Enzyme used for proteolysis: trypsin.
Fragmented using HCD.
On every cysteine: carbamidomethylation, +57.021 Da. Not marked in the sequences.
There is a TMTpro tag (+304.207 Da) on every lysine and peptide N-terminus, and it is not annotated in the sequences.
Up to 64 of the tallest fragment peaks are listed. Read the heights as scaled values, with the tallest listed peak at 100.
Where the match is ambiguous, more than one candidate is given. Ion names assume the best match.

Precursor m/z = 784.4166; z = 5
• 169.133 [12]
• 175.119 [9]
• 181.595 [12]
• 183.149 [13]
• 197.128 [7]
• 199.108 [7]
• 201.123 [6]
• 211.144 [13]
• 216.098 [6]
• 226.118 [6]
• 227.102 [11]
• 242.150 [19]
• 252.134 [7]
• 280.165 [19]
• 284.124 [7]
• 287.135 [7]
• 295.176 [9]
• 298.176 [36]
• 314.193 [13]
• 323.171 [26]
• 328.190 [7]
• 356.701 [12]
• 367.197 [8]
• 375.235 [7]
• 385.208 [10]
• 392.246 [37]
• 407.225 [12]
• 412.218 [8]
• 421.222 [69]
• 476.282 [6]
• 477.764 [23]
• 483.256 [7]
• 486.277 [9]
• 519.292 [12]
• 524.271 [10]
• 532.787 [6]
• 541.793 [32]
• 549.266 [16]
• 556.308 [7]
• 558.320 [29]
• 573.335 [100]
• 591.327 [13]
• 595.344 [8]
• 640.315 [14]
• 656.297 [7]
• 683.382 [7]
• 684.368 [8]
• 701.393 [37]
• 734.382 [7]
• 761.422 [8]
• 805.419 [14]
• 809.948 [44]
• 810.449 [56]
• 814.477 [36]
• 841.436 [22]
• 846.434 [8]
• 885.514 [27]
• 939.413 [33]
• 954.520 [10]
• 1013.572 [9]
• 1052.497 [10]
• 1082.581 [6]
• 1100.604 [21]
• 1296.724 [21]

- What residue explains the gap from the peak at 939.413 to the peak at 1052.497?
  Gap 113.084: leucine or isoleucine (L/I), residue mass 113.084.

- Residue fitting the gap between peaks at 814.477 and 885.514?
  The distance between the peaks is 71.037, which fits the residue mass of alanine (A), 71.037.

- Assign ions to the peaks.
  175.12 (y1 +R), 375.24 (y3 +SL), 476.28 (y4 +T), 573.34 (y5 +P), 701.39 (y6 +Q), 814.48 (y7 +L), 885.51 (y8 +A), 1013.57 (y9 +Q), 1100.60 (y10 +S), 1296.72 (y12 +PV), 761.42 (y15^2 +PGA), 809.95 (y16^2 +P), 392.25 (b1 +S), 656.30 (b3 +PS[Phospho]), 939.41 (b6 +PGE), 1052.50 (b7 +L), 556.31 (y5-NH3), 683.38 (y6-H2O), 684.37 (y6-NH3), 558.32 (b3-H3PO4), 841.44 (b6-H3PO4), 954.52 (b7-H3PO4), 1082.58 (b8-H3PO4), 169.13 (internal PV-CO), 183.15 (internal PL-CO), 197.13 (internal PV), 199.11 (internal PT), 201.12 (internal LS), 211.14 (internal PL), 216.10 (internal SQ), 226.12 (internal QP), 227.10 (internal PE), 242.15 (internal LQ), 252.13 (internal PPG), 280.17 (internal LSP-H2O), 284.12 (internal PGE), 287.14 (internal SQA), 298.18 (internal LSP), 323.17 (internal PPGA), 385.21 (internal SPLS), 412.22 (internal PVSQ), 483.26 (internal PVSQA), 519.29 (internal PPGAPV), 524.27 (internal PLSPE), 549.27 (internal PEPPGA), 595.34 (internal PLSPLS), 810.45 (y16^2 isotope)

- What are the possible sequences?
  1) SPS[Phospho]PGELQVLSPLSPLSPEPPGAPVSQALQPTSLR	98%

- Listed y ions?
  y1, y3, y4, y5, y6, y7, y8, y9, y10, y12, y15 and y16.